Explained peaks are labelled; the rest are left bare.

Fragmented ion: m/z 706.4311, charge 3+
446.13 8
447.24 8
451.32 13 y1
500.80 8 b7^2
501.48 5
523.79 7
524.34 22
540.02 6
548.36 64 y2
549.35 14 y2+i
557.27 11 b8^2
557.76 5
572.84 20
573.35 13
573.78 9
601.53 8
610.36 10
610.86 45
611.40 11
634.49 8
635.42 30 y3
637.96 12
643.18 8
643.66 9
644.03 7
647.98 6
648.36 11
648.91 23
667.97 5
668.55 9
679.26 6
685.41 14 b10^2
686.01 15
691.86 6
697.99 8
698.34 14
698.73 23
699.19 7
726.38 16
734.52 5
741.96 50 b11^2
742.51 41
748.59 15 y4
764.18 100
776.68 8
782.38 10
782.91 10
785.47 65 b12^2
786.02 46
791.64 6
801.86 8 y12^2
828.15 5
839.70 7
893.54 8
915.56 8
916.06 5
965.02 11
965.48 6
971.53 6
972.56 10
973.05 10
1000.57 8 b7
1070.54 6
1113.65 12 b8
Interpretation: [TMTpro]-IPDSIAVIQQLSPK[TMTpro]
How sure: 0.90
PTMs: a TMTpro tag on the N-terminus and a TMTpro tag on K14
Chemical formula: C84[13C]14H167N19[15N]4O27
Monoisotopic mass: 2116.2753 Da
Bond coverage: 7 of 13
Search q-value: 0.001
Source protein: Sterile alpha motif domain-containing protein 9 (SAMD9, Q5K651)
Location: 847-860
Order taken from the database: I1-P2, D3-V7

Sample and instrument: This sample is of Homo sapiens origin. Recorded for this sample: material: cultured cells; mixed conditions: mesothelioma patient-derived cell lines 7T, 8T, 13T and healthy primary control cells. Proteins were proteolysed with trypsin. Instrument: Orbitrap Fusion Lumos; fragmentation: CID. Low-resolution MS/MS; allow 0.5 m/z on fragment masses.